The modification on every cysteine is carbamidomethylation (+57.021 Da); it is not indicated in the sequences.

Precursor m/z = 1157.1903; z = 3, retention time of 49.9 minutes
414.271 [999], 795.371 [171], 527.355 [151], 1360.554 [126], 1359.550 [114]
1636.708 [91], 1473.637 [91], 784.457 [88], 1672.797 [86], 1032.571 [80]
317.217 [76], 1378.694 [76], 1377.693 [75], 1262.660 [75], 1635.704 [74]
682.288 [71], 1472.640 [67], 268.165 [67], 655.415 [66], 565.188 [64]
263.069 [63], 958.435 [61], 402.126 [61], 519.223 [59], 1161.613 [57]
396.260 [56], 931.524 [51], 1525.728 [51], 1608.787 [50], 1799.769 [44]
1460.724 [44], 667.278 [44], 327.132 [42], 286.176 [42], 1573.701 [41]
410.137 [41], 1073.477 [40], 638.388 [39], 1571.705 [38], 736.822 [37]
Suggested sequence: KDM[Oxidation]QYLYNDGDLYYFM[Oxidation]DTETFEQLPLGK (0.99)
Chemical formula: C157H225N33O52S2
Explained intensity: 87%
Bonds covered: 17 of 27
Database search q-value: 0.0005
Neutral mass: 3468.549 Da
Peak annotations:
414.271 [999] [y4], 795.371 [171] [b6], 527.355 [151] [y5], 1360.554 [126] [b11 iso1], 1359.550 [114] [b11]
1636.708 [91] [b13 iso1], 1473.637 [91] [b12 iso1], 784.457 [88] [y7], 1672.797 [86] [?], 1032.571 [80] [y9]
317.217 [76] [y3], 1378.694 [76] [y12 iso1], 1377.693 [75] [y12], 1262.660 [75] [y11], 1635.704 [74] [b13]
682.288 [71] [b5], 1472.640 [67] [b12], 268.165 [67] [internal-PLG], 655.415 [66] [y6], 565.188 [64] [?]
263.069 [63] [internal-DM[Oxidation]], 958.435 [61] [b7], 402.126 [61] [internal-NDGD], 519.223 [59] [b4], 1161.613 [57] [y10]
396.260 [56] [y4-H2O], 931.524 [51] [y8], 1525.728 [51] [?], 1608.787 [50] [?], 1799.769 [44] [?]
1460.724 [44] [y13-CH4SO], 667.278 [44] [?], 327.132 [42] [internal-YY], 286.176 [42] [?], 1573.701 [41] [?]
410.137 [41] [internal-FM[Oxidation]D], 1073.477 [40] [?], 638.388 [39] [y6-NH3], 1571.705 [38] [b13-CH4SO], 736.822 [37] [b12(2+)]

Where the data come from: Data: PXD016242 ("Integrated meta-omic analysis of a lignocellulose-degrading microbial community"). Sample details: organism: SEM1b microbial consortium (Ruminiclostridium thermocellum, Coprothermobacter proteolyticus, Methanothermobacter thermautotrophicus and others); material: cells from culture; medium: spruce cellulose medium; time: 13 h. The sample was digested using trypsin. Mass spectrometer Q Exactive, fragmentation HCD.